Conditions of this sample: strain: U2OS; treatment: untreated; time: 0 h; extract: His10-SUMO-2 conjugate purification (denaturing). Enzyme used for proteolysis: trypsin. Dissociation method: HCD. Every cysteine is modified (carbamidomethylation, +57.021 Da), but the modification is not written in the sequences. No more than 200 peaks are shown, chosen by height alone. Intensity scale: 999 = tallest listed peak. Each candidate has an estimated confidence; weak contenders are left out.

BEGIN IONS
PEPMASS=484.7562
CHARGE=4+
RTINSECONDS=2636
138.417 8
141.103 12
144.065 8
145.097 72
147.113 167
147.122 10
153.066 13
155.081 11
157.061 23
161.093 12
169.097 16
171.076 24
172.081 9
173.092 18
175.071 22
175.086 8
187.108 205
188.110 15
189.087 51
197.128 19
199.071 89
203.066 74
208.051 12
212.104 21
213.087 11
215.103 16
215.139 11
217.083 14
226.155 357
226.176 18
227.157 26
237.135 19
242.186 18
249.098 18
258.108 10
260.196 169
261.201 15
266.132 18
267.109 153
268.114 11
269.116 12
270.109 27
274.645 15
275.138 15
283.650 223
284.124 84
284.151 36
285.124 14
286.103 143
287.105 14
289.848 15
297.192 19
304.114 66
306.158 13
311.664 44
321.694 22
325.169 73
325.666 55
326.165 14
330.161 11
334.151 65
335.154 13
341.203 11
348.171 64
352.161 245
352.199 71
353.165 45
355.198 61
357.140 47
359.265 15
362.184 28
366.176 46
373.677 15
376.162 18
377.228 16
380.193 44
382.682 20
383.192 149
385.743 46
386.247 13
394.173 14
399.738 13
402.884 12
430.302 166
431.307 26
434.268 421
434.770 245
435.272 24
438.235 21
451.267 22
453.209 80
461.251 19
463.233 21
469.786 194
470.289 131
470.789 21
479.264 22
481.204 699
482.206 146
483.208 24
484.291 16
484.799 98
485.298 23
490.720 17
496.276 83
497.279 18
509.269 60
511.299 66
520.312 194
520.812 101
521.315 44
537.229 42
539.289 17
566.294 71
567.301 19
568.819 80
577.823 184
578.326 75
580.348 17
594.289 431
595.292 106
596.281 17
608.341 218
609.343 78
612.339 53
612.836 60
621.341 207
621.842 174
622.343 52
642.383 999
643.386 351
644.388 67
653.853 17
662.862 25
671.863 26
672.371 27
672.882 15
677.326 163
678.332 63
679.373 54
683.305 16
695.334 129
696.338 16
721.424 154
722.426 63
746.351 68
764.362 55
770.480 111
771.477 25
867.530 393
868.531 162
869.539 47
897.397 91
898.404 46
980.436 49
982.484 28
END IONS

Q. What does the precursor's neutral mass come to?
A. Result 1934.996 Da; calc: (m/z − 1.00728) × 4.

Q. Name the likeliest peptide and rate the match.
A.
1. DVHEITSDTAPKPDAVLK (confident, 99%)

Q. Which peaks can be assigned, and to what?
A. 141.103 (int(AP-CO)), 145.097 (int(TA-CO)), 147.113 (y1), 155.081 (int(TA-H2O)), 161.093 (int(TS-CO)), 169.097 (int(AP)), 171.076 (int(TS-H2O)), 173.092 (int(TA)), 175.071 (int(SD-CO)), 187.108 (a2), 188.110 (a2 isotope), 189.087 (int(TS)), 197.128 (int(IT-H2O)), 199.071 (int(DT-H2O)), 203.066 (int(SD)), 213.087 (int(PD)), 215.103 (b2), 215.139 (int(IT)), 217.083 (int(DT)), 226.155 (int(PK)), 227.157 (int(PK) isotope), 237.135 (int(VH)), 242.186 (y2-H2O), 249.098 (int(HE-H2O)), 260.196 (y2), 261.201 (y2 isotope), 267.109 (int(HE)), 268.114 (int(HE) isotope), 284.124 (int(PDA)), 285.124 (int(PDA) isotope), 286.103 (int(TSD-H2O)), 287.105 (int(TSD-H2O) isotope), 289.848 (y8+++), 297.192 (int(APK)), 304.114 (int(TSD)), 321.694 (y6++), 334.151 (b3-H2O), 335.154 (b3-H2O isotope), 348.171 (b6++), 352.161 (b3), 353.165 (b3 isotope), 359.265 (y3), 362.184 (int(HEI-H2O)), 366.176 (int(VHE)), 377.228 (y7-NH3++), 380.193 (int(HEI)), 382.682 (b7-H2O++), 383.192 (int(PDAV)), 385.743 (y7++), 386.247 (y7++ isotope), 430.302 (y4), 431.307 (y4 isotope), 434.268 (y8++), 434.770 (y8++ isotope), 435.272 (y8++ 2nd isotope), 438.235 (int(PKPD)), 453.209 (a4), 469.786 (y9++), 470.289 (y9++ isotope), 470.789 (y9++ 2nd isotope), 479.264 (int(VHEI)), 481.204 (b4), 482.206 (b4 isotope), 483.208 (b4 2nd isotope), 490.720 (b9-H2O++), 496.276 (int(PDAVL)), 497.279 (int(PDAVL) isotope), 509.269 (int(PKPDA)), 520.312 (y10++), 520.812 (y10++ isotope), 521.315 (y10++ 2nd isotope), 566.294 (a5), 567.301 (a5 isotope), 568.819 (y11-H2O++), 577.823 (y11++), 578.326 (y11++ isotope), 594.289 (b5), 595.292 (b5 isotope), 608.341 (int(PKPDAV)), 609.343 (int(PKPDAV) isotope), 612.339 (y12-H2O++), 612.836 (y12-H2O++ isotope), 621.341 (y12++), 621.842 (y12++ isotope), 622.343 (y12++ 2nd isotope), 642.383 (y6), 643.386 (y6 isotope), 644.388 (y6 2nd isotope), 662.862 (y13-H2O++), 671.863 (y13++), 677.326 (b6-H2O), 678.332 (b6-H2O isotope), 695.334 (b6), 696.338 (b6 isotope), 764.362 (b7-H2O), 770.480 (y7), 771.477 (y7 isotope), 867.530 (y8), 868.531 (y8 isotope), 869.539 (y8 2nd isotope), 897.397 (b8), 898.404 (b8 isotope), 980.436 (b9-H2O)